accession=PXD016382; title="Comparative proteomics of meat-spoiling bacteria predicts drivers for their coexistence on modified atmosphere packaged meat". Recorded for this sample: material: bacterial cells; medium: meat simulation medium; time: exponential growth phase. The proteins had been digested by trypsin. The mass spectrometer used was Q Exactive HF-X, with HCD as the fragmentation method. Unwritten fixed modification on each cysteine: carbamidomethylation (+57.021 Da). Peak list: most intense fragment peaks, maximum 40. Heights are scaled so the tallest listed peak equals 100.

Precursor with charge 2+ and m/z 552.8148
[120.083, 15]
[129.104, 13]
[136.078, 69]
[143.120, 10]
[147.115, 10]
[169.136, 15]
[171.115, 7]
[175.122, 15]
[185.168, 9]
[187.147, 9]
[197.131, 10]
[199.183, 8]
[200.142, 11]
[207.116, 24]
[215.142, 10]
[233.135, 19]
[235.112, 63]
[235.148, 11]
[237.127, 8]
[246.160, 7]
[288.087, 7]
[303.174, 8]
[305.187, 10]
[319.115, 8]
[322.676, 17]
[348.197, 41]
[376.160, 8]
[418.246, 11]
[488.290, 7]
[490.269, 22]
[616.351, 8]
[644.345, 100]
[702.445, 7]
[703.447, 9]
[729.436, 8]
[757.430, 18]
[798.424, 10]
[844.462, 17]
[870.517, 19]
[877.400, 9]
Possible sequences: {"YALLPESGVR": "high"}
Molecular formula: C50H81N13O15 | Precursor mass error: +15.9 ppm | From protein: DUF2479 domain-containing protein (CNY62_01450, A0A1D2KT36) | Organism: Brochothrix thermosphacta
Assignments: 136.08 is Y immonium, 175.12 is y1, 207.12 is a2, 235.11 is b2, 322.68 is y6 2+, 348.20 is b3, 418.25 is y4, 644.35 is y6, 757.43 is y7, 870.52 is y8